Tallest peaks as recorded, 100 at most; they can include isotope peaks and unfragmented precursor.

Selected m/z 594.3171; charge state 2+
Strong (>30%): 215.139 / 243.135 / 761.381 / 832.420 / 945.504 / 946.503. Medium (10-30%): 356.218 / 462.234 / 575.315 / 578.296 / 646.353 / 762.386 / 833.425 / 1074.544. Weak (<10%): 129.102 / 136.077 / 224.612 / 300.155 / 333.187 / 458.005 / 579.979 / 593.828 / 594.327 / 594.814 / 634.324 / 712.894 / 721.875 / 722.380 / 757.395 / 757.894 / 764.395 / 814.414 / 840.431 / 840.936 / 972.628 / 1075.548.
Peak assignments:
a2: 215.139
b2: 243.135
internal IAN[Deamidated]: 300.155
y3: 333.187
b3: 356.218
y4: 462.234
y5: 575.315
y6: 646.353
y7: 761.381
y7 M+1: 762.386
y8-H2O: 814.414
y8: 832.420
y8 M+1: 833.425
y9: 945.504
y9 M+1: 946.503
y10: 1074.544
y10 M+1: 1075.548
Leading candidate: IEIAN[Deamidated]AIESAR (99%)
PTMs: deamidation on N5 | Molecular formula: C50H86N14O19 | Calculated mass: 1186.6194 Da | Precursor error: +0.2 ppm | Bond coverage: 8 of 10 | Taxon: Ferrimicrobium acidiphilum | Precursor neutral mass: 1186.620 Da | Stretches of unproven order: S9-R11

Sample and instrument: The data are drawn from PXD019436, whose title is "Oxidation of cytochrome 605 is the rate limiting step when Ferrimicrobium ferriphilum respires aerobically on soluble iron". Organism: Ferrimicrobium acidiphilum DSM 19497. Sample details: strain: DSM 19497; material: cells. The protease here was trypsin. MS/MS on Orbitrap Fusion, fragmentation by HCD.